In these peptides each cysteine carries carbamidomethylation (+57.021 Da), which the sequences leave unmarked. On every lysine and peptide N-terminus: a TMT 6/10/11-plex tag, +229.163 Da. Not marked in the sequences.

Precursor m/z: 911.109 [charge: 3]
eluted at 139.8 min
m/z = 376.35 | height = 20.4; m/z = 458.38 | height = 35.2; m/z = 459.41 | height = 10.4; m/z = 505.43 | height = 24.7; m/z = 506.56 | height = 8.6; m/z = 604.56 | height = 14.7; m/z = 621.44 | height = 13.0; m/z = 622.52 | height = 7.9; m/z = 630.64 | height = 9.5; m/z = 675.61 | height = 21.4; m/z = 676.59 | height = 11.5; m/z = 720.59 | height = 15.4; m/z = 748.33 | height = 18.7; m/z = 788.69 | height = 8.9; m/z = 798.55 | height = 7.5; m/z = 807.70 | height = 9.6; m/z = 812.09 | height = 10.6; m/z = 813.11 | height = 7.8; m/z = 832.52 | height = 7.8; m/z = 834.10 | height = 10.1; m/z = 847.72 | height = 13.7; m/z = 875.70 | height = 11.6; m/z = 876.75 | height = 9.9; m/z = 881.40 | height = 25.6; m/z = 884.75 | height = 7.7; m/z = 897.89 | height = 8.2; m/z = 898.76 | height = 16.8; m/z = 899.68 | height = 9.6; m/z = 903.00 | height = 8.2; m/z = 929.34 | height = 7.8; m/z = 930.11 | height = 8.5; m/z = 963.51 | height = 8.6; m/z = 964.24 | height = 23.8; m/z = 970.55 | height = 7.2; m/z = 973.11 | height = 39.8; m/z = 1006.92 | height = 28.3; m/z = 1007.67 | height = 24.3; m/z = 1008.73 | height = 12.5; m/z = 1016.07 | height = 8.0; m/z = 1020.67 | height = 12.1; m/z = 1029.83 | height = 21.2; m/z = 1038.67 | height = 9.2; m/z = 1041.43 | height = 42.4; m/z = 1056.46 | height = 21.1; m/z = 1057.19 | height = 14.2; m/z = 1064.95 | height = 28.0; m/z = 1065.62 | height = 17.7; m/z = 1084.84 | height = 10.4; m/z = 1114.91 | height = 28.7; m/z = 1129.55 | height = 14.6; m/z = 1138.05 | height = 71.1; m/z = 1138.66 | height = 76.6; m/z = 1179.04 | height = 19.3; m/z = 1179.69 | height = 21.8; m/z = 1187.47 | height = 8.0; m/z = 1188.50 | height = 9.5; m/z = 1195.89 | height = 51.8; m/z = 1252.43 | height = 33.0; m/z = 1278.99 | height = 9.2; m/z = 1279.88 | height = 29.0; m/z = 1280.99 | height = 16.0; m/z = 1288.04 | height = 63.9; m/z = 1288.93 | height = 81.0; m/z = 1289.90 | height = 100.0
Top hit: LDYVSMMCNEQAYSIAVEK + a sodium ion in place of a proton (+21.982 Da) (site open) (toss-up, 40%)
Labelled peaks: 376.35: y1; 458.38: b2; 459.41: b2 isotope; 505.43: y2; 506.56: y2 isotope; 604.56: y3; 621.44: b3; 675.61: y4; 676.59: y4 isotope; 720.59: b4; 788.69: y5; 807.70: b5; 812.09: b11^2+; 847.72: b12^2+; 875.70: y6; 897.89: y13^2+; 929.34: b13^2+; 1006.92: y15^2+; 1038.67: y7; 1056.46: y16^2+; 1064.95: b16^2+

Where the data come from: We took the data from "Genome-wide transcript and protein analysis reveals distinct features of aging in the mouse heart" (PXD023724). Organism: Mus musculus. Sample conditions: strain: Diversity Outbred; material: heart; mixed in run: 10 mice of ages 6, 12 and 18 months, both sexes. The peptides come from proteins digested with trypsin. Spectra were acquired by CID fragmentation; the instrument was Orbitrap Fusion. The fragment scans are low resolution (about ±0.5 m/z).